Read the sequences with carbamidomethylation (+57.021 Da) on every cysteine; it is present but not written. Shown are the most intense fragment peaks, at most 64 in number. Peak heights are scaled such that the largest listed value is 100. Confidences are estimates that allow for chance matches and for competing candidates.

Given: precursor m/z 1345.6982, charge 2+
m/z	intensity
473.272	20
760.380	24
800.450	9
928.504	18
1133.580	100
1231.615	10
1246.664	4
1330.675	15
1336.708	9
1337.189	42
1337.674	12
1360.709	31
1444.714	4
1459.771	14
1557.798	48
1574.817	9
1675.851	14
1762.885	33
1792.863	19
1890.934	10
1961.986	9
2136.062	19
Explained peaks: {"473.272": "y5", "760.380": "y8", "800.450": "b8", "928.504": "b9", "1133.580": "y11", "1231.615": "b12", "1246.664": "y12", "1330.675": "b13", "1336.708": "p-H2O++", "1337.189": "p-NH3++", "1360.709": "y13", "1444.714": "b14", "1459.771": "y14", "1557.798": "b15", "1574.817": "y15", "1675.851": "y16", "1762.885": "y17", "1890.934": "y18", "1961.986": "y19", "2136.062": "y21"}
Best hit: AKIELSSAQSTDVNLPYITADATGPK
Probability correct: 0.90
Next best: -
PTMs: none | Calculated mass: 2689.3810 Da | Error: +0.3 ppm | Share of listed intensity explained: 94% | Observed mass: 2689.382 Da | Residues the ladder does not order: A1-L5, P16-I18, T19-D21, A22-K26

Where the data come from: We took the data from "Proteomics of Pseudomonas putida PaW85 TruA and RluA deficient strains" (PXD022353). The sample was prepared from Pseudomonas putida KT2440. The study asks how loss of the tRNA pseudouridine synthases TruA or RluA changes the proteome of Pseudomonas putida, in relation to an elevated mutation frequency. Wild-type, truA deletion and rluA deletion strains were grown in three independent cultures each to mid-log phase and compared by label-free whole-cell proteomics. Conditions of this sample: strain: PaW85 (KT2440 isogenic); material: whole cells; genotype: rluA deletion; medium: M9 glucose + casamino acids; time: mid-log phase. The peptides come from proteins digested with trypsin. Source instrument: LTQ Orbitrap XL.